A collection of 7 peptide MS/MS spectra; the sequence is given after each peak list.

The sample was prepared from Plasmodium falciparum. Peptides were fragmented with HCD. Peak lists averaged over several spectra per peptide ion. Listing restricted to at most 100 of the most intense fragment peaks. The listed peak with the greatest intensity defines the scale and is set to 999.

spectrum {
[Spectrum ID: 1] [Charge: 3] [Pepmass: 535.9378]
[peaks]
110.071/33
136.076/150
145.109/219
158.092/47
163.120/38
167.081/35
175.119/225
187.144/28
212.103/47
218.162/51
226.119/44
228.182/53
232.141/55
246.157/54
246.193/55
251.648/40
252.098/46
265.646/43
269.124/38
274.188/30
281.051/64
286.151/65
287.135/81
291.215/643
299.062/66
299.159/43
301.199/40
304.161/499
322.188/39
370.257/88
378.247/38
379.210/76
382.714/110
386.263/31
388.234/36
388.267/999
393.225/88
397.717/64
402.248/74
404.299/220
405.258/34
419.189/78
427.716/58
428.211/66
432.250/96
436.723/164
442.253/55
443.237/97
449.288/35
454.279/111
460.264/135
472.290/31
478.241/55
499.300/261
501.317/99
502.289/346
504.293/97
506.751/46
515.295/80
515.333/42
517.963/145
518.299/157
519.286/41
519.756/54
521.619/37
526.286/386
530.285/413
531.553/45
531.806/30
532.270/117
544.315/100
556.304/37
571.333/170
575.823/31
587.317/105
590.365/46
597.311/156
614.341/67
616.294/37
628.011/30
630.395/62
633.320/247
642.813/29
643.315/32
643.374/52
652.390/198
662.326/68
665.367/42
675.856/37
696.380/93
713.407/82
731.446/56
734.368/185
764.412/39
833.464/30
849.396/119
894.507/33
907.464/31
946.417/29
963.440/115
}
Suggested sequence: (itraq4)-TFHLNDTTIDER
ID confidence: very strong, 99%
Lower-ranked matches: none in contention
Elemental formula: C66[13C]3H108N19[15N]O24
Ion assignments:
304.16 → y2
530.29 → b3
502.29 → a3
633.32 → y5
175.12 → y1
145.11 → tag ion
734.37 → y6
436.72 → b6++
849.40 → y7
532.27 → y4
963.44 → y8
393.23 → b2
287.14 → y2-NH3
419.19 → y3
379.21 → b5++
428.21 → b6-NH3++
286.15 → y2-H2O
427.72 → b6-H2O++
478.24 → b7-H2O++
246.16 → b1
643.37 → b4
218.16 → a1
158.09 → y1-NH3
265.65 → b3++
322.19 → b4++
616.29 → y5-NH3
110.07 → imm(H)
643.32 → b10-NH3++
946.42 → y8-NH3

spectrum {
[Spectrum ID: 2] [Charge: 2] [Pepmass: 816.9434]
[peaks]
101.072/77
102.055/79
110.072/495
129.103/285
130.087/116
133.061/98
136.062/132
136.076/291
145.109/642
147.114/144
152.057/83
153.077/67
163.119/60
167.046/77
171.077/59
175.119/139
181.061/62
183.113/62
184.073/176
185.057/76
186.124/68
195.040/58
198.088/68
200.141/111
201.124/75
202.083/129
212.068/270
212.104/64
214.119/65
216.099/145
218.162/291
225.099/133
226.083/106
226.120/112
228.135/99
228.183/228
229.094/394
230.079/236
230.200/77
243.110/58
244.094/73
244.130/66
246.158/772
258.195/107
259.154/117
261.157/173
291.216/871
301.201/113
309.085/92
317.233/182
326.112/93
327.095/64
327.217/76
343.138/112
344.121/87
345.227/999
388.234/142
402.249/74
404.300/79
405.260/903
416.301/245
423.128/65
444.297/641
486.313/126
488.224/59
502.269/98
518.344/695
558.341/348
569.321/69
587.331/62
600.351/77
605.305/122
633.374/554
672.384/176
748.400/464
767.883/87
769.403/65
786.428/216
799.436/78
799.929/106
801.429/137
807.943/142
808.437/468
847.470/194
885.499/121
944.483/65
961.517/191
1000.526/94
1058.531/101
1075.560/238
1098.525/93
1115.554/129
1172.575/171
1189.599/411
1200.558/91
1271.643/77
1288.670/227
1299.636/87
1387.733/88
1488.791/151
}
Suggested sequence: (itraq4)-TVVNNNVDDINK(itraq4)
ID confidence: very strong, 99%
Lower-ranked matches: none in contention
Elemental formula: C63[13C]6H117N19[15N]2O24
Ion assignments:
345.23 → b2
405.26 → y2
291.22 → y1
246.16 → b1
518.34 → y3
145.11 → tag ion
444.30 → b3
633.37 → y4
808.44 → parent-NH3++
748.40 → y5
1189.60 → y9
229.09 → NN internal
558.34 → b4
218.16 → a1
416.30 → a3
1075.56 → y8
1288.67 → y10
786.43 → b6
847.47 → y6
961.52 → y7
317.23 → a2
672.38 → b5
1172.58 → y9-NH3
388.23 → y2-NH3
807.94 → parent-H2O++
1115.55 → b9
885.50 → b7
343.14 → NNN internal
200.14 → IN-CO internal
1058.53 → y8-NH3
228.14 → IN internal
1000.53 → b8
1098.53 → b9-NH3
1387.73 → y11
1271.64 → y10-NH3
327.22 → b2-H2O
186.12 → VN-CO internal
944.48 → y7-NH3
214.12 → VN internal
769.40 → b6-NH3

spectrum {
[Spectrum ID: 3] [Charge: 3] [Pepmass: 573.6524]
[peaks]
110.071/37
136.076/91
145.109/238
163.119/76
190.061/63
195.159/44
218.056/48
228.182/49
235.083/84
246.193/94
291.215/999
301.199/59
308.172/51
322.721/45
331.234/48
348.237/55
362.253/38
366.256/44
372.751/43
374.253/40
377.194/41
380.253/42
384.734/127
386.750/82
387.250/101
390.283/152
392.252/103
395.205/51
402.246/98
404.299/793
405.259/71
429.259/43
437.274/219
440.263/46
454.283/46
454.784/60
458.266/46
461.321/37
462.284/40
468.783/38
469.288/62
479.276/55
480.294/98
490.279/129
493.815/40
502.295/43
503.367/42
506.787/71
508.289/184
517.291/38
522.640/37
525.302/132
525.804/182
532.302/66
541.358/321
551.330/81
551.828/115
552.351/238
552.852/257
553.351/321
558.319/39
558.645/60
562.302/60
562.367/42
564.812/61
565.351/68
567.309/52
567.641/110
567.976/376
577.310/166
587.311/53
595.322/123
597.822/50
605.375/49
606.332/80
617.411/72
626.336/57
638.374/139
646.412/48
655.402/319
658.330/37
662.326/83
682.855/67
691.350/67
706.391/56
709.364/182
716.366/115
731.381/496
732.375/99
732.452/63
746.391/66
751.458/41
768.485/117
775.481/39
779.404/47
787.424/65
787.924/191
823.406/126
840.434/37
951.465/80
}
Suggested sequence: (itraq4)-YSISNNQLNHIK(itraq4)
ID confidence: very strong, 99%
Lower-ranked matches: none in contention
Elemental formula: C70[13C]6H123N21[15N]2O22
Ion assignments:
291.22 → y1
404.30 → y2
567.98 → parent-NH3+++
541.36 → y3
655.40 → y4
145.11 → tag ion
508.29 → b3
709.36 → b5
577.31 → b4-H2O
638.37 → y4-NH3
490.28 → b3-H2O
823.41 → b6
595.32 → b4
768.49 → y5
480.29 → a3
136.08 → imm(Y)
951.47 → b7
606.33 → y9++
691.35 → b5-H2O
706.39 → y11++
308.17 → b1
395.21 → b2
597.82 → y9-NH3++
440.26 → y6-NH3++
377.19 → b2-H2O
751.46 → y5-NH3
658.33 → b10++
110.07 → imm(H)

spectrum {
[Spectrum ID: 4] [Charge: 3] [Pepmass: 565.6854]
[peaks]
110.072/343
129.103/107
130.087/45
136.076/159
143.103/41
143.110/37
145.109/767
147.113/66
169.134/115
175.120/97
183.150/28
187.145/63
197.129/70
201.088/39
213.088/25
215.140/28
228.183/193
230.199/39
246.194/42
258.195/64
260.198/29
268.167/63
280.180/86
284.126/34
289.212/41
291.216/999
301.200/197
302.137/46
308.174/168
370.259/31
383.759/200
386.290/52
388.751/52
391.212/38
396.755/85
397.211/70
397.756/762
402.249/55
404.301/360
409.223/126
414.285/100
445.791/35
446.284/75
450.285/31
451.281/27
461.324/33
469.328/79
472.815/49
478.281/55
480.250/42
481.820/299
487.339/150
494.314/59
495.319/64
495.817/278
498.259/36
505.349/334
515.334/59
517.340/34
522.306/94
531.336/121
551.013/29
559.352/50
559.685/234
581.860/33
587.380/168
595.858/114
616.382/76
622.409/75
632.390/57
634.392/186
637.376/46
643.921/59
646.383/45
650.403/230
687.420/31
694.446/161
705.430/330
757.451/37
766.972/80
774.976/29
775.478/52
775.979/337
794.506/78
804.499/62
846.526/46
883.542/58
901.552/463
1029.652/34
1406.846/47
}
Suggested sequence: (itraq4)-YTLK(itraq4)PVAETLK(itraq4)
ID confidence: very strong, 99%
Lower-ranked matches: none in contention
Elemental formula: C71[13C]9H135N16[15N]3O20; Protein's organism: Plasmodium falciparum
Ion assignments:
291.22 → y1
145.11 → tag ion
397.76 → b4++
901.55 → y7
404.30 → y2
505.35 → y3
705.43 → y5
495.82 → b6++
559.69 → parent-H2O+++
634.39 → y4
308.17 → b1
587.38 → y8++
694.45 → y10++
136.08 → imm(Y)
487.34 → y3-H2O
409.22 → b2
531.34 → b7++
169.13 → PV-CO internal
595.86 → b8++
522.31 → b3
280.18 → a1
469.33 → K(itraq4)PV internal
794.51 → b4
616.38 → y4-H2O
446.28 → b5++
397.21 → PVAE internal
197.13 → PV internal
187.15 → TL-CO internal
268.17 → PVA internal
804.50 → y6
643.92 → y9++
494.31 → a3
883.54 → y7-H2O
386.29 → y2-H2O
388.75 → b4-H2O++
302.14 → AET internal
637.38 → b9-H2O++
646.38 → b9++
201.09 → AE internal
391.21 → b2-H2O
498.26 → PVAET internal
284.13 → AET-H2O internal
687.42 → y5-H2O
370.26 → K(itraq4)P internal
215.14 → TL internal
451.28 → y7++

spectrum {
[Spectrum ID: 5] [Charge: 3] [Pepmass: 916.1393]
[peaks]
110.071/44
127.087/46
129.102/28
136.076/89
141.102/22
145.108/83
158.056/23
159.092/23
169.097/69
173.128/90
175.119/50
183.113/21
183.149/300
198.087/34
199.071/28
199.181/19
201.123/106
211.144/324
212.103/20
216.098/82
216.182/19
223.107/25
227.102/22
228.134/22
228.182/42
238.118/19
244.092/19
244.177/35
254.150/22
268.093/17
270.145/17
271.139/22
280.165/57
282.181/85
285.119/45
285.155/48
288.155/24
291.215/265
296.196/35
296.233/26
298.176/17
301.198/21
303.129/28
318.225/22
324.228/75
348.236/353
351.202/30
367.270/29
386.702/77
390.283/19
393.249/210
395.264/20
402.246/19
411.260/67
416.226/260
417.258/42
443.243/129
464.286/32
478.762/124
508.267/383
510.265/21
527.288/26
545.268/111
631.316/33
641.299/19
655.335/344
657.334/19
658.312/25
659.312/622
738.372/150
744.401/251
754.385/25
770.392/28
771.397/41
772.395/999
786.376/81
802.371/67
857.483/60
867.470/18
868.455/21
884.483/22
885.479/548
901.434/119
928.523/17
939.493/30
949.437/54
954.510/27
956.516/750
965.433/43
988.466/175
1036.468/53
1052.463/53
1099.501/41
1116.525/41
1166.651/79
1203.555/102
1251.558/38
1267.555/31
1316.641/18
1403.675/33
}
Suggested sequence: (itraq4)-VGDENLIAPLISLSQSYM(ox)FC(cam)GK(itraq4)
ID confidence: very strong, 99%
Lower-ranked matches: none in contention
Elemental formula: C116[13C]6H196N28[15N]2O37S2
Ion assignments:
772.40 → b6
956.52 → b8
659.31 → b5
885.48 → b7
508.27 → y3
348.24 → y2
655.34 → y4
211.14 → PL internal
183.15 → PL-CO internal
291.22 → y1
416.23 → b3
744.40 → a6
988.47 → y7-CH4SO
738.37 → y5-CH4SO
901.43 → y6-CH4SO
545.27 → b4
201.12 → IS internal
1203.56 → y9-CH4SO
173.13 → IS-CO internal
136.08 → imm(Y)
282.18 → IAP internal
145.11 → tag ion
216.10 → SQ internal
1166.65 → b10
324.23 → PLI internal
169.10 → AP internal
411.26 → PLIS internal
802.37 → y5
857.48 → a7
1052.46 → y7
285.12 → SQS-H2O internal
965.43 → y6
1116.53 → y8-CH4SO
244.18 → b1
198.09 → SQ-H2O internal
1403.68 → y11-CH4SO
631.32 → a5
1267.56 → y9
939.49 → b8-NH3
303.13 → SQS internal
754.39 → b6-H2O
288.16 → SLS internal
228.13 → NL internal
141.10 → AP-CO internal
868.46 → b7-NH3
183.11 → IS-H2O internal
301.20 → b2
395.26 → LIAP internal
216.18 → a1
244.09 → EN internal
641.30 → b5-H2O
1316.64 → y10-CH4SO
867.47 → b7-H2O
928.52 → a8
270.15 → SLS-H2O internal

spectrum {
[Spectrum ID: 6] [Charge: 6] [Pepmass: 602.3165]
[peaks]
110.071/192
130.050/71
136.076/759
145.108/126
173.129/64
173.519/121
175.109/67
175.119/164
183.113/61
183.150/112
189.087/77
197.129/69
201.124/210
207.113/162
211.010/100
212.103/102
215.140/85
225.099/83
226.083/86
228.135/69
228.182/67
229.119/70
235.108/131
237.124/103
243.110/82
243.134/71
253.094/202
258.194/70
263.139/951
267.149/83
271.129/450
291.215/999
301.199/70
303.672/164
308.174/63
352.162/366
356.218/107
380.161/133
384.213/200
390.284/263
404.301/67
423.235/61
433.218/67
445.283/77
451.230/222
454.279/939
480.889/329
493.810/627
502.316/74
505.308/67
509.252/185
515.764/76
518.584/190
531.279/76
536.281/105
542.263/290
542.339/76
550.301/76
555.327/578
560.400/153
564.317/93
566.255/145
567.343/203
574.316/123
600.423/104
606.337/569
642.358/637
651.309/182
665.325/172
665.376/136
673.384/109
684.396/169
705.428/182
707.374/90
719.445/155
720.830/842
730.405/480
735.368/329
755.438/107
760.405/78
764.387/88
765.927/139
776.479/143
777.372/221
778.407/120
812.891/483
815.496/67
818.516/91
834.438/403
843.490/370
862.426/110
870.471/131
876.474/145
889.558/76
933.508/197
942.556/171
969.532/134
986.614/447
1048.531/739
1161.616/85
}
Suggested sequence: (itraq4)-YIDDIAHESHDIAVQNIYSFFPLTDLK(itraq4)R
ID confidence: very strong, 99%
Lower-ranked matches: none in contention
Elemental formula: C160[13C]6H250N40[15N]2O48
Ion assignments:
720.83 → b11++
136.08 → imm(Y)
493.81 → y7++
812.89 → b13++
986.61 → y7
480.89 → b11+++
542.26 → b13+++
451.23 → IAHE internal
777.37 → b12++
567.34 → y8++
110.07 → imm(H)
518.58 → b12+++
651.31 → b4
684.40 → y10++
175.12 → y1
560.40 → y3
776.48 → y5
765.93 → y11++
145.11 → tag ion
862.43 → b14++
536.28 → b3
445.28 → y6++
889.56 → y6
308.17 → b1

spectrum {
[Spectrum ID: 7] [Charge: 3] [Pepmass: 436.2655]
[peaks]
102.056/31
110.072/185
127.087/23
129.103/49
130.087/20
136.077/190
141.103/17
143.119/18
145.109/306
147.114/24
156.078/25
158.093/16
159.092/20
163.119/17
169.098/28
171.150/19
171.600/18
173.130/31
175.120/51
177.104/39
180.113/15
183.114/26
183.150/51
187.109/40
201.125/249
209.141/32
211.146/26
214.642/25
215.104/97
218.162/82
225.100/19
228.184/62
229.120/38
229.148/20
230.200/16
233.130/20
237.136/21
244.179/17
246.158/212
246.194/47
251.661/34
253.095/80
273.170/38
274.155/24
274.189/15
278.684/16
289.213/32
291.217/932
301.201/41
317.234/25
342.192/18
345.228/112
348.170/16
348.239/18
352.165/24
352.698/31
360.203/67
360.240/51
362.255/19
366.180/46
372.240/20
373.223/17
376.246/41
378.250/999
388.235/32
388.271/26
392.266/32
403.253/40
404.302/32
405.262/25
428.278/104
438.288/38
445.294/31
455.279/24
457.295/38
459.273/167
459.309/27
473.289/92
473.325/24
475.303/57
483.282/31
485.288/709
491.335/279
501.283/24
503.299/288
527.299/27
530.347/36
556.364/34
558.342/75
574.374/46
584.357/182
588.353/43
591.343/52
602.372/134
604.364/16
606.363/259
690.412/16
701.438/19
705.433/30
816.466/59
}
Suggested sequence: (itraq4)-TVGTVVDLSK(itraq4)
ID confidence: very strong, 99%
Lower-ranked matches: none in contention
Elemental formula: C52[13C]6H103N13[15N]2O18
Ion assignments:
378.25 → y2
291.22 → y1
485.29 → b4-H2O
145.11 → tag ion
503.30 → b4
491.34 → y3
606.36 → y4
201.13 → TV internal
246.16 → b1
584.36 → b5-H2O
602.37 → b5
345.23 → b2
215.10 → VD internal
218.16 → a1
816.47 → b7
475.30 → a4
360.24 → y2-H2O
574.37 → a5
588.35 → y4-H2O
187.11 → VD-CO internal
229.12 → DL internal
173.13 → TV-CO internal
705.43 → y5
183.11 → TV-H2O internal
317.23 → a2
473.33 → y3-H2O
701.44 → b6
274.19 → y1-NH3